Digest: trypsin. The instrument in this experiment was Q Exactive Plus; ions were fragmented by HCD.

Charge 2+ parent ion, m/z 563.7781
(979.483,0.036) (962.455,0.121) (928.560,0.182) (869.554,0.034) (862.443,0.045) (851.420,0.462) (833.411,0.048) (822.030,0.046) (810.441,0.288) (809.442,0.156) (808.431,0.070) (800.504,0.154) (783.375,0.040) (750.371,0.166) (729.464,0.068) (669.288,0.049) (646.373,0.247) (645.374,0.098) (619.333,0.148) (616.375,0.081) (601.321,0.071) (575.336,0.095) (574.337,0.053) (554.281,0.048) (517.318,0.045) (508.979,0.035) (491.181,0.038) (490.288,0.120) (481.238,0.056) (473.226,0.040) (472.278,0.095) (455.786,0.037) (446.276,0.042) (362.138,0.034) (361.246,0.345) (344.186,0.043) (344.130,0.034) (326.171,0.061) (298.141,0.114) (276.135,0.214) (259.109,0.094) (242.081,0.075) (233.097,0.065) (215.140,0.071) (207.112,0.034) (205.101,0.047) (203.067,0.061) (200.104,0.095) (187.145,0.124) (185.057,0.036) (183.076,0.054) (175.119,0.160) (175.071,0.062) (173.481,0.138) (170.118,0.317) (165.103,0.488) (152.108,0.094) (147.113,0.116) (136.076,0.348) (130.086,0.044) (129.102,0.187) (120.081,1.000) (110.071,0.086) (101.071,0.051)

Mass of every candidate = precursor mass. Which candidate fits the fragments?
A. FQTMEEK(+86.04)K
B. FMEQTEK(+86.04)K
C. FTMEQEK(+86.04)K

Best fit: A
Per candidate, the matched b and y ions number 8 for A, 4 for B and 4 for C.

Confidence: 0.90
Marked peaks: 147.11: y_1; 361.25: y_2; 490.29: y_3; 619.33: y_4; 750.37: y_5; 851.42: y_6; 979.48: y_7; 276.14: b_2; 129.10: y_1-H2O; 130.09: y_1-NH3; 472.28: y_3-H2O; 601.32: y_4-H2O; 833.41: y_6-H2O; 962.46: y_7-NH3; 481.24: y_7-H2O++; 259.11: b_2-NH3; 344.13: int(TME-H2O); 362.14: int(TME); 473.23: int(EEK(+86.04)); 491.18: int(TMEE); 101.07: Q immonium; 120.08: F immonium